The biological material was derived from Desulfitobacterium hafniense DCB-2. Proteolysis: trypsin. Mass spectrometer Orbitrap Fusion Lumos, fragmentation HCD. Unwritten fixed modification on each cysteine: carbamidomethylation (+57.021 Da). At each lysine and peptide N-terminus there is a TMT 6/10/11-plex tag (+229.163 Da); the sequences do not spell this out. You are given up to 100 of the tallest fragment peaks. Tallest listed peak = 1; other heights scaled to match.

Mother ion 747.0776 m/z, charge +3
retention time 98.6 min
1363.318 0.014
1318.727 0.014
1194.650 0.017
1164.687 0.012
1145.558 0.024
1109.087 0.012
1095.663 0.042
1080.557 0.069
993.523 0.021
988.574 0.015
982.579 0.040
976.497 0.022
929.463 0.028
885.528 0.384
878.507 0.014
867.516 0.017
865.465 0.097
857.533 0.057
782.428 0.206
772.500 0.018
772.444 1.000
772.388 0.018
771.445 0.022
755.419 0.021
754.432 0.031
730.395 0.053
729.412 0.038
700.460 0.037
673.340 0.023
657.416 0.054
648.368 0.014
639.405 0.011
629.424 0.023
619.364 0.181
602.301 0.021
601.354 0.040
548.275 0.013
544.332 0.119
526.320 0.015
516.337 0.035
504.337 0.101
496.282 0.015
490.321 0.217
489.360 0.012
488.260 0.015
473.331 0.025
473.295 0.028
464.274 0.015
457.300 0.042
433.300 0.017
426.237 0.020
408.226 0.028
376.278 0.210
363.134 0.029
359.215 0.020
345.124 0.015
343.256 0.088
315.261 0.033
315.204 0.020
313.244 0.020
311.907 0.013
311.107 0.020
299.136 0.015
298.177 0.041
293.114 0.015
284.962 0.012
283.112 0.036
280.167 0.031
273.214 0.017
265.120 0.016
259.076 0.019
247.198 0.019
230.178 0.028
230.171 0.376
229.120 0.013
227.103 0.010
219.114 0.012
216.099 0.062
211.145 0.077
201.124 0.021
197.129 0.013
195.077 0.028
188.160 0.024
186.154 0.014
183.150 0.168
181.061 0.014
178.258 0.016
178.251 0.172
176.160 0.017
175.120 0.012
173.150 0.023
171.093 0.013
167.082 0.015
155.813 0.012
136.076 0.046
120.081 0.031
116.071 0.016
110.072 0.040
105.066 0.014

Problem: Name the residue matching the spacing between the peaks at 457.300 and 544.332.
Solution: The separation is 87.032, consistent with serine (S) at residue mass 87.032.

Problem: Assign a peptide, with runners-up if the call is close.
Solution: INSLDIPISQM[Oxidation]YENK
Reliability: almost certain
Alternatives: n/a

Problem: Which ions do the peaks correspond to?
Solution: 136.08 immonium Y; 183.15 int IP-CO; 201.12 int SL; 211.15 int IP; 216.10 int SQ; 229.12 int LD; 230.17 intact tag; 265.12 int YE-CO; 280.17 int PIS-H2O; 283.11 int M[Oxidation]Y-CO; 293.11 int YE; 298.18 int PIS; 311.11 int M[Oxidation]Y; 315.26 a_1; 343.26 b_1; 345.12 int SQM[Oxidation]-H2O; 363.13 int SQM[Oxidation]; 376.28 y_1; 426.24 int PISQ; 457.30 b_2; 473.30 y_2-NH3; 490.32 y_2; 516.34 a_3; 526.32 b_3-H2O; 544.33 b_3; 601.35 y_3-H2O; 619.36 y_3; 629.42 a_4; 639.41 b_4-H2O; 657.42 b_4; 754.43 b_5-H2O; 755.42 b_5-NH3; 772.44 b_5; 782.43 y_4; 857.53 a_6; 865.47 y_5-CH4SO; 867.52 b_6-H2O; 885.53 b_6; 929.46 y_5; 982.58 b_7; 993.52 y_6-CH4SO; 1080.56 y_7-CH4SO; 1095.66 b_8; 1164.69 b_9-H2O

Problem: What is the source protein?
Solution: TRAP dicarboxylate transporter-DctP subunit (Dhaf_1793, B8FQE9), residues 218 to 232.

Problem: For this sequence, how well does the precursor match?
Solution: Against the calculated m/z of 747.0730, the error is +6.2 ppm.

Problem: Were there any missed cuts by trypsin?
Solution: Zero missed sites.